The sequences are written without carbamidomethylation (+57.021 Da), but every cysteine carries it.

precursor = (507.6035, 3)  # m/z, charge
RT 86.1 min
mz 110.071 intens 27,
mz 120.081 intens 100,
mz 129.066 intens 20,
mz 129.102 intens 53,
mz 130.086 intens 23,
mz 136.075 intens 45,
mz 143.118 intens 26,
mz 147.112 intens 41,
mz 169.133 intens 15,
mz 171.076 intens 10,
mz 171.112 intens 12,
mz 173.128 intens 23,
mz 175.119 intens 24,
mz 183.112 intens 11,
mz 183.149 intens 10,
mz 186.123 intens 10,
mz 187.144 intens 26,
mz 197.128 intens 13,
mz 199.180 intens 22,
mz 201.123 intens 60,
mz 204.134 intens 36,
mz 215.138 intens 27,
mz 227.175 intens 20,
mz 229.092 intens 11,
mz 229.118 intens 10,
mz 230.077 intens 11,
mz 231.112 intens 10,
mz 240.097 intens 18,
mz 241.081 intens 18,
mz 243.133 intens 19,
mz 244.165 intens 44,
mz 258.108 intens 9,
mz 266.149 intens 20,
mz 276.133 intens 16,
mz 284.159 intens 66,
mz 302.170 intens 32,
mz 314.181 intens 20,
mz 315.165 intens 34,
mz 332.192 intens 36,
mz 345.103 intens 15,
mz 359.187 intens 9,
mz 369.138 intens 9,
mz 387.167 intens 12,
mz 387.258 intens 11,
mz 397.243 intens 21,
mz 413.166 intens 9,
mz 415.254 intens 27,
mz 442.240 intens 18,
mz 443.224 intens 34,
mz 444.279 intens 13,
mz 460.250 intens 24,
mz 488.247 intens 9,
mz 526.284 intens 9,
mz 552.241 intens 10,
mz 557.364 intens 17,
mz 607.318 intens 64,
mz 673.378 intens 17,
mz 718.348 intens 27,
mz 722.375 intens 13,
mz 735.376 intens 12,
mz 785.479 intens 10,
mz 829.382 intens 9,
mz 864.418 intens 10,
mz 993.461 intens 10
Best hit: ISTLLEEQFQQGK (very high)
PTMs: none | Chemical formula: C67H109N17O23 | Calculated mass: 1519.7882 Da | Precursor mass error: +0.3 ppm | Intensity explained: 67% | Backbone bonds with an ion: 11 of 12
Peak identities: 147.112: y1 | 204.134: y2 | 332.192: y3 | 460.250: y4 | 607.318: y5 | 735.376: y6 | 864.418: y7 | 993.461: y8 | 201.123: b2 | 302.170: b3 | 415.254: b4 | 129.102: y1-H2O | 130.086: y1-NH3 | 186.123: y2-H2O | 314.181: y3-H2O | 315.165: y3-NH3 | 442.240: y4-H2O | 443.224: y4-NH3 | 718.348: y6-NH3 | 183.112: b2-H2O | 284.159: b3-H2O | 397.243: b4-H2O | 173.128: a2 | 387.258: a4 | 187.144: int. TL-CO | 197.128: int. TL-H2O | 199.180: int. LL-CO | 215.138: int. TL | 227.175: int. LL | 240.097: int. EQ-H2O | 243.133: int. LE | 258.108: int. EQ | 276.133: int. QF | 120.081: Imm-F

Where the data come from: Taxon: Sparus aurata. The sample: material: skin mucus; treatment: repeated net-handling. Digestion: trypsin. These spectra were measured on Q Exactive.